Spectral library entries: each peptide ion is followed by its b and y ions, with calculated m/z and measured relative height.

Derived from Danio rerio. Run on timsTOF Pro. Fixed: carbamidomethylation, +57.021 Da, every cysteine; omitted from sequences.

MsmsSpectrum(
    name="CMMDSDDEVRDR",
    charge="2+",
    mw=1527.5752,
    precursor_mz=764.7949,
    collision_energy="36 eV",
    masses=[292.08, 538.15, 545.32, 625.18, 674.36, 740.20, 789.38, 855.23, 984.27, 991.44, 1106.47, 1354.47],
    heights=[19, 21, 98, 53, 40, 44, 16, 58, 39, 100, 32, 75],
    annotation=["b2", "b4", "y4", "b5", "y5", "b6", "y6", "b7", "b8", "y8", "y9", "b11"]
)

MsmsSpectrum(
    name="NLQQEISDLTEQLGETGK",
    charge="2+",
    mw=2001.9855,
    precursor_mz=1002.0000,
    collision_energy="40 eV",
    masses=[305.18, 434.22, 491.25, 604.33, 613.29, 861.43, 962.48, 1041.52],
    heights=[81, 57, 100, 30, 67, 40, 51, 65],
    annotation=["y3", "y4", "y5", "y6", "b5", "y8", "y9", "b9"]
)

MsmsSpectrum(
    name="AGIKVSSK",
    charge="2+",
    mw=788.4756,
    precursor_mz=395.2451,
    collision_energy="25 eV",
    masses=[234.14, 242.15, 321.18, 370.24, 420.25, 469.31, 548.34, 556.35, 643.38, 661.42, 718.45],
    heights=[5, 4, 36, 8, 60, 15, 100, 17, 11, 23, 27],
    annotation=["y2", "b3", "y3", "b4", "y4", "b5", "y5", "b6", "b7", "y6", "y7"]
)

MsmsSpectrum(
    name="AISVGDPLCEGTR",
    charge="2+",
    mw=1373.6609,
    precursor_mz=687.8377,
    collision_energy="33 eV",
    masses=[185.13, 272.16, 333.19, 371.23, 428.25, 462.23, 543.28, 622.26, 735.35, 753.41, 832.40, 913.44, 947.43, 1004.45, 1103.52, 1190.55, 1200.56],
    heights=[29, 28, 14, 7, 24, 50, 34, 31, 7, 33, 100, 7, 35, 54, 27, 13, 5],
    annotation=["b2", "b3", "y3", "b4", "b5", "y4", "b6", "y5", "y6", "b8", "y7", "b9", "y8", "y9", "y10", "y11", "b12"]
)

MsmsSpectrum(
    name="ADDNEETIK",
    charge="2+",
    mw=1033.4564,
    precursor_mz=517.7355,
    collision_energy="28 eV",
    masses=[260.20, 302.10, 361.24, 416.14, 490.29, 545.18, 619.33, 733.37, 775.27, 848.40, 963.43],
    heights=[16, 60, 41, 97, 83, 19, 33, 43, 16, 100, 62],
    annotation=["y2", "b3", "y3", "b4", "y4", "b5", "y5", "y6", "b7", "y7", "y8"]
)

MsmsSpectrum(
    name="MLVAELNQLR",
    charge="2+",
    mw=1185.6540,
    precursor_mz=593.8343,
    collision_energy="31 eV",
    masses=[245.13, 288.20, 344.20, 415.24, 416.26, 530.30, 544.28, 643.39, 657.36, 772.43, 843.47, 942.54, 1055.62],
    heights=[16, 8, 20, 9, 10, 23, 14, 39, 9, 65, 100, 56, 4],
    annotation=["b2", "y2", "b3", "b4", "y3", "y4", "b5", "y5", "b6", "y6", "y7", "y8", "y9"]
)

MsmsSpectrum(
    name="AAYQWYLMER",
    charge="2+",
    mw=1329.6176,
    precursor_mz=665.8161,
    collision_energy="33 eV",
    masses=[304.16, 306.14, 434.20, 435.20, 548.29, 620.28, 711.35, 896.43, 897.43, 1025.49, 1027.47, 1188.55],
    heights=[100, 64, 59, 99, 93, 100, 70, 14, 13, 32, 97, 100],
    annotation=["y2", "b3", "b4", "y3", "y4", "b5", "y5", "b7", "y6", "y7", "b8", "y8"]
)

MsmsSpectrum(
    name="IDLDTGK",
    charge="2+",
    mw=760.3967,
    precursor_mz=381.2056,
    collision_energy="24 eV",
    masses=[204.13, 229.12, 305.18, 420.21, 533.29, 648.32],
    heights=[21, 13, 19, 37, 29, 100],
    annotation=["y2", "b2", "y3", "y4", "y5", "y6"]
)

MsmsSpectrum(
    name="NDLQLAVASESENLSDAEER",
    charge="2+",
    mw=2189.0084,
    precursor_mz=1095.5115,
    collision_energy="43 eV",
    masses=[230.08, 304.16, 343.16, 433.20, 471.22, 504.24, 584.30, 619.27, 655.34, 706.30, 754.41, 819.38, 825.45, 912.48, 933.43, 1041.52, 1062.47, 1128.55, 1149.50, 1278.54, 1436.61, 1484.72],
    heights=[8, 8, 73, 32, 54, 52, 32, 58, 100, 62, 93, 33, 45, 9, 34, 9, 9, 18, 34, 17, 20, 17],
    annotation=["b2", "y2", "b3", "y3", "b4", "y4", "b5", "y5", "b6", "y6", "b7", "y7", "b8", "b9", "y8", "b10", "y9", "b11", "y10", "y11", "y13", "b14"]
)

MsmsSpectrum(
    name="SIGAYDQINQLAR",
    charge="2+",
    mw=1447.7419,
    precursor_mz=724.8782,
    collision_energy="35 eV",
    masses=[246.16, 258.14, 329.18, 359.24, 487.30, 492.25, 601.34, 714.43, 735.33, 842.48, 848.41, 957.51],
    heights=[34, 65, 100, 77, 31, 13, 70, 61, 14, 13, 13, 37],
    annotation=["y2", "b3", "b4", "y3", "y4", "b5", "y5", "y6", "b7", "y7", "b8", "y8"]
)